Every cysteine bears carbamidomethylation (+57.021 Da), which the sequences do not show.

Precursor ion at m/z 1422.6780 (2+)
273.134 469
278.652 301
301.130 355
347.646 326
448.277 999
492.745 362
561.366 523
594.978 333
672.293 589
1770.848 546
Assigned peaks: 448.277 y4 | 561.366 y5 +I | 1770.848 y17 | 301.130 b2 +HY | 672.293 b6 | 273.134 a2
Interpretation: HYGAGWLSMANAGADTNGSQFFITTVK (low)
Neutral mass: 2843.341 Da

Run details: Digested with trypsin. The fragments were produced by HCD.